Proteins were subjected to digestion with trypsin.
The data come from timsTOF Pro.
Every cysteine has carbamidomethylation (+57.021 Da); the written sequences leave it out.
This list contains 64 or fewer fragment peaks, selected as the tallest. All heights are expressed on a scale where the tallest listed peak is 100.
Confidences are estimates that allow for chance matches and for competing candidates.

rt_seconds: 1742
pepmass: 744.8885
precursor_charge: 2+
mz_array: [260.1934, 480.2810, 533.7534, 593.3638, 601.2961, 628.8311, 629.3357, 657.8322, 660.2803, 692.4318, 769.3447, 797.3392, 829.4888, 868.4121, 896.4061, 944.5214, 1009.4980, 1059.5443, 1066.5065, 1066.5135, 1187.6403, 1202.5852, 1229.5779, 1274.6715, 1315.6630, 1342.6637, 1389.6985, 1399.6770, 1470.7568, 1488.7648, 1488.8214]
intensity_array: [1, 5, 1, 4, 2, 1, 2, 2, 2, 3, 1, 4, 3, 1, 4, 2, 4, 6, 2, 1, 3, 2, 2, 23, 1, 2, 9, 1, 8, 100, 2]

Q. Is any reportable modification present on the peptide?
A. No, there is none to report.

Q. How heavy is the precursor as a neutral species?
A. 1487.762 Da, obtained as 2 × (m/z − 1.00728).

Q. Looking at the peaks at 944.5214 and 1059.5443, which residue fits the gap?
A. The gap equals 115.0229 and corresponds to aspartate (D), which has a residue mass of 115.0269.

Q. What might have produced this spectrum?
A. {"VDSKDDHVIGYLK": 0.99}

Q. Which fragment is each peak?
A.
mz,ion
260.1934,y2+
480.2810,y4+
593.3638,y5+
628.8311,y11-H2O++
629.3357,y11-H2O++ isotope
660.2803,b6+
692.4318,y6+
769.3447,a7+
797.3392,b7+
829.4888,y7+
868.4121,a8+
896.4061,b8+
944.5214,y8+
1009.4980,b9+
1059.5443,y9+
1066.5135,b10+
1187.6403,y10+
1229.5779,b11+
1274.6715,y11+
1342.6637,b12+
1389.6985,y12+
1488.7648,prec+

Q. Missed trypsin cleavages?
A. The peptide has 1, after K4.

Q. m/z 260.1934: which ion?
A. m/z 260.1934 is identified as y2+, representing the last 2 residues (LK), charge 1+.

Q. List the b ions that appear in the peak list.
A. b6, b7, b8, b9, b10, b11 and b12.